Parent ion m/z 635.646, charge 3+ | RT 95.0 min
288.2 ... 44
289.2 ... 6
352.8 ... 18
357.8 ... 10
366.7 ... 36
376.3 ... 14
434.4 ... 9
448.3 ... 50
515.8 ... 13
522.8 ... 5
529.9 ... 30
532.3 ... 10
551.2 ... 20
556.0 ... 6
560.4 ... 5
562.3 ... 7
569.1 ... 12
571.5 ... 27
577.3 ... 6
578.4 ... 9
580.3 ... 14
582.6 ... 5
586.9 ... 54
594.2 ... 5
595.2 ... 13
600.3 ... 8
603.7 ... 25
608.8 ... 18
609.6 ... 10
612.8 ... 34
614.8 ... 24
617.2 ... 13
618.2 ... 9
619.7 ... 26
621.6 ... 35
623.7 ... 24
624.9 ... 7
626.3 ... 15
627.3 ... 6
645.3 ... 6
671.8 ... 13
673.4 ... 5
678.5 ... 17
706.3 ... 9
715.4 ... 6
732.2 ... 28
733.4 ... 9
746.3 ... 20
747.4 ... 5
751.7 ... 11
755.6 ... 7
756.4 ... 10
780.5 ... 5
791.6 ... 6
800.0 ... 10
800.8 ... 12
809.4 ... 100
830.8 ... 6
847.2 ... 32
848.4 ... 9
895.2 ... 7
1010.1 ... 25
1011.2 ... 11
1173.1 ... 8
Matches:
1. (+229.16)-DYSHYYTTIQ(+0.98)DLR (prob. 0.98)
Monoisotopic mass: 1903.9155 Da; Intensity explained: 51%; Cleavages seen: 9 of 12; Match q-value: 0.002; Observed mass: 1903.916 Da; Order not fixed by the main ion series: D1-S3, L12-R13
Peak assignments: b(11)++ 809.4, y(9)++ 586.9, b(5)++ 448.3, y(2) 288.2, b(4)++ 366.7, b(8)-H2O++ 621.6, y(7) 847.2, b(6)++ 529.9, b(4) 732.2, y(6) 746.3, b(9)-H2O++ 678.5, b(7)++ 580.3, b(3) 595.2, b(10)++ 751.7, y(4) 532.3, b(4) isotope 733.4, y(7) isotope 848.4, b(5) 895.2, y(5) 645.3, b(3)-H2O 577.3, y(6) isotope 747.4

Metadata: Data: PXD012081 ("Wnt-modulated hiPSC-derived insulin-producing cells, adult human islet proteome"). The sample was prepared from Homo sapiens. Recorded for this sample: run type: fraction series; material: hiPSC-derived pancreatic endocrine cells and adult pancreatic islets (mixed in TMT pool); extract: basic pH reversed-phase peptide fraction. Cleaved with trypsin. Instrument: Orbitrap Fusion, CID. Expect fragment mass errors of up to 0.5 m/z.